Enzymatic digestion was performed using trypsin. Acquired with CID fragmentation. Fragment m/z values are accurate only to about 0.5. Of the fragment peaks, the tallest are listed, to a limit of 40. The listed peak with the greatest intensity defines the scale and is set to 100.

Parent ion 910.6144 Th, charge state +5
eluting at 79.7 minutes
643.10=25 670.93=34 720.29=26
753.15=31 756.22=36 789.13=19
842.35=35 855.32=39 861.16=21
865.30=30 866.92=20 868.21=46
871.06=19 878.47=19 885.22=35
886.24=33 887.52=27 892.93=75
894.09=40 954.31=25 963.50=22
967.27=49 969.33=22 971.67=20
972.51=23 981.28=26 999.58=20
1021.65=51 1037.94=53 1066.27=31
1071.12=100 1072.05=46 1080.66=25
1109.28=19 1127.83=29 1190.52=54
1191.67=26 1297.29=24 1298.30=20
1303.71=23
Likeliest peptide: DEGGRHEISPFDVDEIC[Carbamidomethyl]PISLHEMQAHIFHMENLSMDGR
Confidence: highly likely
Chemical formula: C193H294N56O64S4
Precursor error: +0.0 ppm
Explained intensity: 23%
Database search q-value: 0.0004
Neutral mass: 4548.036 Da
Order not shown by the fragments: D1-S9, P10-D12, D14-E15, I16-C17, P18-S20, L21-E23, M24-R39
Fragment ions:
y22++ 1297.29
y22+++ 865.30
y30+++ 1190.52
b9 981.28
b12++ 670.93
b13++ 720.29
b15++ 842.35
b20++ 1127.83
b23+++ 878.47
b9-H2O 963.50